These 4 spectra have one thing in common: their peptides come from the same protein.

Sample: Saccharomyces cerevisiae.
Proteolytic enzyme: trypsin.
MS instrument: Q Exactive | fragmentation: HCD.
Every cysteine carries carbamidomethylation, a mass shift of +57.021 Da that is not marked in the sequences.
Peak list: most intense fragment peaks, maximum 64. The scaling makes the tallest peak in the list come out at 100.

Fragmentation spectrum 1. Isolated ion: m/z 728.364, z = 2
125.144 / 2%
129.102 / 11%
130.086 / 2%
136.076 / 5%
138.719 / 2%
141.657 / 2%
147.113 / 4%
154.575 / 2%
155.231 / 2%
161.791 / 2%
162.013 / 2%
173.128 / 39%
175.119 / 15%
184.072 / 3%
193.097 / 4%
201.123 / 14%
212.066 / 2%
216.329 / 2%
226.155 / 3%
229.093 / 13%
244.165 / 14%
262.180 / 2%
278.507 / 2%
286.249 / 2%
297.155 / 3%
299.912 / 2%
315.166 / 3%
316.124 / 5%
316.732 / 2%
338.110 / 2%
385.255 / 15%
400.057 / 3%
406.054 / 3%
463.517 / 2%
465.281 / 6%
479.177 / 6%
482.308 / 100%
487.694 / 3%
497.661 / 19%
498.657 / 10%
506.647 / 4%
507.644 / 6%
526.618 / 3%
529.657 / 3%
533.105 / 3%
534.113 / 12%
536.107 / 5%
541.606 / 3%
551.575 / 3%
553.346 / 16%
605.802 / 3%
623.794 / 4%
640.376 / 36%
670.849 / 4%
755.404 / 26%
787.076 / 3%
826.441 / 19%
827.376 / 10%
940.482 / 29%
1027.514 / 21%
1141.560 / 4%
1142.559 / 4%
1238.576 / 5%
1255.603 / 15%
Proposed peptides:
1. SINNSNADSAPPLR - very strong
Marked peaks: {"482.308": "y4+", "173.128": "a2+", "640.376": "y6+", "940.482": "y9+", "755.404": "y7+", "1027.514": "y10+", "826.441": "y8+", "553.346": "y5+", "175.119": "y1+", "385.255": "y3+", "1255.603": "y12+", "201.123": "b2+", "229.093": "int(NN)", "465.281": "y4-NH3+", "1238.576": "y12-NH3+", "316.124": "int(NNS)", "1142.559": "y11+ iso1", "1141.560": "y11+", "297.155": "b3-H2O+", "315.166": "b3+"}

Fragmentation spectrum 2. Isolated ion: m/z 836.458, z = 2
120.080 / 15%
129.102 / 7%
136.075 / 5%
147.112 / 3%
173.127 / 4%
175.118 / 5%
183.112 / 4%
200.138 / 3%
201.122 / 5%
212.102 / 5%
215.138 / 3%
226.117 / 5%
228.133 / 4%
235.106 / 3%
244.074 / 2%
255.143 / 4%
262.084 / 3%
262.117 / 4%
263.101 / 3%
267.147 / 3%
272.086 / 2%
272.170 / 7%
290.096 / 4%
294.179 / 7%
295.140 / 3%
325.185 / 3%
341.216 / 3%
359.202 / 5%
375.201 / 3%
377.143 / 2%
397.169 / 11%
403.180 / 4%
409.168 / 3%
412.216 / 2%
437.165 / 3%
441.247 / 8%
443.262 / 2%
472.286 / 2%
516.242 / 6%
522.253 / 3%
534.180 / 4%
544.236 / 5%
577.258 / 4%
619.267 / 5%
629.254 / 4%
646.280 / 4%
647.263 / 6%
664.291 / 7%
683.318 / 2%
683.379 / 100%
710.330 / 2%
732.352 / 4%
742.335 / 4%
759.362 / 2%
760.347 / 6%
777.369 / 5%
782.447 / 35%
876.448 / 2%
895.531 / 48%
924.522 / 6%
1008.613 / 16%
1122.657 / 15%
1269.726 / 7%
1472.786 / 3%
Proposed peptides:
1. ISSDFNLLVPNLSPR - very strong
Marked peaks: {"683.379": "y6+", "895.531": "y8+", "782.447": "y7+", "1008.613": "y9+", "1122.657": "y10+", "120.080": "F immonium", "272.170": "y2+", "1269.726": "y11+", "664.291": "b6+", "647.263": "b6-NH3+", "760.347": "b7-NH3+", "212.102": "int(PN)", "201.122": "b2+", "777.369": "b7+", "175.118": "y1+", "359.202": "y3+", "290.096": "int(SSD)", "173.127": "a2+", "403.180": "b4+", "183.112": "b2-H2O+", "646.280": "b6-H2O+", "255.143": "y2-NH3+", "262.117": "int(FN)", "228.133": "int(NL)", "263.101": "int(DF)", "200.138": "int(NL-CO)", "325.185": "int(PNL)", "341.216": "int(NLL)", "437.165": "int(SSDF)", "235.106": "int(DF-CO)", "375.201": "int(FNL)", "472.286": "y4+", "412.216": "int(PNLS)", "377.143": "int(DFN)", "759.362": "b7-H2O+", "272.086": "int(SSD-H2O)"}

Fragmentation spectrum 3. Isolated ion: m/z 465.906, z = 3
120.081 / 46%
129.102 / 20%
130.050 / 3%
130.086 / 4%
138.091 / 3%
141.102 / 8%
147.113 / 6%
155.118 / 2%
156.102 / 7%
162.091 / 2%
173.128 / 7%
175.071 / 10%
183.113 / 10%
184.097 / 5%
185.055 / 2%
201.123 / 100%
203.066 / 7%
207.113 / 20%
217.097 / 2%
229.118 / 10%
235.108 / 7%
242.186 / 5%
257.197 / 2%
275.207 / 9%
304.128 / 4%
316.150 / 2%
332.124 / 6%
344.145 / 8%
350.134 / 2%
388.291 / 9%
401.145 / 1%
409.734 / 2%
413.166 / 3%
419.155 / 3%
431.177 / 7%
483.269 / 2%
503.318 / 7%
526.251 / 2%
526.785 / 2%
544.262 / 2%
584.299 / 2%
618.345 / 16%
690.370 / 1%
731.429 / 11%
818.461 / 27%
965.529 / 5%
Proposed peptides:
1. DLDSFSIDDLKK - very strong
Marked peaks: {"201.123": "a2+", "120.081": "F immonium", "818.461": "y7+", "129.102": "y1-H2O+", "207.113": "int(SF-CO)", "618.345": "y5+", "731.429": "y6+", "175.071": "int(DS-CO)", "229.118": "b2+", "388.291": "y3+", "275.207": "y2+", "344.145": "b3+", "503.318": "y4+", "235.108": "int(SF)", "431.177": "b4+", "203.066": "int(DS)", "332.124": "int(DSF-H2O)", "147.113": "y1+", "242.186": "int(LK)", "965.529": "y8+", "130.086": "y1-NH3+", "413.166": "b4-H2O+", "350.134": "int(DSF)", "483.269": "y8++", "316.150": "a3+", "526.785": "y9++", "217.097": "int(SF-H2O)", "584.299": "y10++", "257.197": "y2-H2O+", "185.055": "int(DS-H2O)", "409.734": "y7++"}

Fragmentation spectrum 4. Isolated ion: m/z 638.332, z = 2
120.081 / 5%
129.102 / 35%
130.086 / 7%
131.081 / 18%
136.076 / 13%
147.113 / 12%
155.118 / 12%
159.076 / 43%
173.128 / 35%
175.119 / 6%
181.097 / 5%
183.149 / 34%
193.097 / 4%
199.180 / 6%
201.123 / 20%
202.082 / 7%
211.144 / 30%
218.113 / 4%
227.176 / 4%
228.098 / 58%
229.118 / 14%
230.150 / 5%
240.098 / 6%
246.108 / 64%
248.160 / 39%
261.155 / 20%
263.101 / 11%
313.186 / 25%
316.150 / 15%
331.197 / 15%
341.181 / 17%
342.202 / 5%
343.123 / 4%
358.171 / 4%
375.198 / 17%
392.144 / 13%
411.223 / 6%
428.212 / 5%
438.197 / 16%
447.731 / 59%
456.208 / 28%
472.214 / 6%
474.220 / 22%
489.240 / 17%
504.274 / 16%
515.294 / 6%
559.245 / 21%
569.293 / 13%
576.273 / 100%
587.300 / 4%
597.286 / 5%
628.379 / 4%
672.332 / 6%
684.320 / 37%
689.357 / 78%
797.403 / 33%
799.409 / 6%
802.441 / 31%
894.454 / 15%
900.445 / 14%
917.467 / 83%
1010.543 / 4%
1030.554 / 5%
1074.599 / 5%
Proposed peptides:
1. TGSIDLISNNNK - very strong
Marked peaks: {"576.273": "y5+", "917.467": "y8+", "689.357": "y6+", "246.108": "b3+", "228.098": "b3-H2O+", "159.076": "b2+", "129.102": "y1-H2O+", "173.128": "int(SI-CO)", "802.441": "y7+", "456.208": "b5-H2O+", "474.220": "b5+", "559.245": "y5-NH3+", "201.123": "int(SI)", "261.155": "y2+", "131.081": "a2+", "489.240": "y4+", "375.198": "y3+", "341.181": "b4-H2O+", "316.150": "int(SID)", "229.118": "int(ID)", "900.445": "y8-NH3+", "569.293": "b6-H2O+", "147.113": "y1+", "202.082": "int(SN)", "130.086": "y1-NH3+", "472.214": "y4-NH3+", "672.332": "y6-NH3+", "199.180": "int(LI-CO)", "342.202": "int(IDL)", "1030.554": "y9+", "218.113": "a3+", "358.171": "y3-NH3+", "587.300": "b6+", "227.176": "int(LI)"}

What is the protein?
Uncharacterized protein YEL043W (YEL043W, P32618).

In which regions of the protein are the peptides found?
DLDSFSIDDLKK (212-223), TGSIDLISNNNK (522-533), SINNSNADSAPPLR (534-547), ISSDFNLLVPNLSPR (790-804).

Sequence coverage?
6% of the protein: 53 of 956 residues.